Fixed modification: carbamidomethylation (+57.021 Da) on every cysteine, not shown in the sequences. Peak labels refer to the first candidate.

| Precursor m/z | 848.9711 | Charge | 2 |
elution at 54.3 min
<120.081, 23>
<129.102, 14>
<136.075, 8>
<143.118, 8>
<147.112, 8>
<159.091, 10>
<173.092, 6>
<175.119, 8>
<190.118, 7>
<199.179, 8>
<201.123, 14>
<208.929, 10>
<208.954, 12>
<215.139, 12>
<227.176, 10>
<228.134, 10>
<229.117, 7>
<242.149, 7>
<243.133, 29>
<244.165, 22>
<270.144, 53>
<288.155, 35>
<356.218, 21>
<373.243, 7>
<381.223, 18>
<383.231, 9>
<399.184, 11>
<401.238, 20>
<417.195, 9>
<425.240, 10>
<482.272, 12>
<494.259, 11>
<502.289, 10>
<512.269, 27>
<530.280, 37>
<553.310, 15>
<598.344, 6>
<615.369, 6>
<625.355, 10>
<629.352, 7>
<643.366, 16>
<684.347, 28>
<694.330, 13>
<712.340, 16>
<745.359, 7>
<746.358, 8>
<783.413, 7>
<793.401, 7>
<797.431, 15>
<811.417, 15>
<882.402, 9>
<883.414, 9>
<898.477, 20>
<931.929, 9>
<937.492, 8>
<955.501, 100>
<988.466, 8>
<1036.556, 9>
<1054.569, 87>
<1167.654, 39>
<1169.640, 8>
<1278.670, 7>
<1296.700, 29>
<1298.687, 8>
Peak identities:
| m/z | ion |
|---|---|
| 147.112 | y1 +K |
| 244.165 | y2 +P |
| 381.223 | y3 +H |
| 482.272 | y4 +T |
| 553.310 | y5 +A |
| 684.347 | y6 +M |
| 797.431 | y7 +L |
| 898.477 | y8 +T |
| 955.501 | y9 +G |
| 1054.569 | y10 +V |
| 1167.654 | y11 +I |
| 1296.700 | y12 +E |
| 288.155 | b3 +SSL |
| 401.238 | b4 +L |
| 530.280 | b5 +E |
| 643.366 | b6 +I |
| 129.102 | y1-H2O |
| 937.492 | y9-H2O |
| 1036.556 | y10-H2O |
| 270.144 | b3-H2O |
| 383.231 | b4-H2O |
| 512.269 | b5-H2O |
| 625.355 | b6-H2O |
| 373.243 | a4 |
| 502.289 | a5 |
| 615.369 | a6 |
| 173.092 | AT internal |
| 199.179 | LL-CO internal |
| 201.123 | SL internal |
| 215.139 | TL internal |
| 227.176 | LL internal |
| 243.133 | LE internal |
| 356.218 | LLE internal |
Rank 1: SSLLEIVGTLMATHPK [99%]
Mods: none | Calculated mass: 1695.9229 Da | Precursor mass error: +2.8 ppm | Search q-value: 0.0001

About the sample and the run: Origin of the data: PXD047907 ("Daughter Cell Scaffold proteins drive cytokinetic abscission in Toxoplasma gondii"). Origin (species): Toxoplasma gondii GT1. Sample conditions: material: tachyzoites. Enzyme: trypsin. Measurements were performed with Q Exactive as the instrument.